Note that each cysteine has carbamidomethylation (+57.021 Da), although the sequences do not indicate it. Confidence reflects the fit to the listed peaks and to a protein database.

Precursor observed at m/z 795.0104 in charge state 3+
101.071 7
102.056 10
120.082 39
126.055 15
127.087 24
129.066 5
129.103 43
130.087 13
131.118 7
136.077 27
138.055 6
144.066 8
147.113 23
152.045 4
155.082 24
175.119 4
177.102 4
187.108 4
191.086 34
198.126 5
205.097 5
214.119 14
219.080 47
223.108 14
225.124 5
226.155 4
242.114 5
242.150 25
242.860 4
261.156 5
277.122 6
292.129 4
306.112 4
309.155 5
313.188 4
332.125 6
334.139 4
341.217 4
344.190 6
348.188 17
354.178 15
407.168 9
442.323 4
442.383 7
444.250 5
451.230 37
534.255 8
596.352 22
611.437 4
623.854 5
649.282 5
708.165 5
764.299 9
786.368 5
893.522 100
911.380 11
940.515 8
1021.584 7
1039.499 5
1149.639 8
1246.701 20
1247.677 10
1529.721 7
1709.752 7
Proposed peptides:
1. M(+15.99)ASYDGFELENAKFDDADSNK (confidence 90%)
Calculated monoisotopic mass: 2381.9958 Da | Precursor error: +5.7 ppm | Intensity explained: 42% | Bonds covered: 9 of 20
Peak labels:
ion	m/z
imm(E)	102.056
imm(F)	120.082
y_1-H2O	129.103
y_1-NH3	130.087
imm(Y)	136.077
y_1	147.113
b_2-CH4SO	155.082
a_2	191.086
b_2	219.080
y_4-H2O++	223.108
b_3-CH4SO	242.114
y_2	261.156
b_3	306.112
GFE internal	334.139
y_3	348.188
y_5	534.255
y_6	649.282
y_7	764.299
y_8	911.380

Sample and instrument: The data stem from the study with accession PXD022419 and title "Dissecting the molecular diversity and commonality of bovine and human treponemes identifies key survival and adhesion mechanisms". The sample: organism: Treponema sp. T19; material: cell pellet. The proteins were cleaved with trypsin. Instrument used: Q Exactive.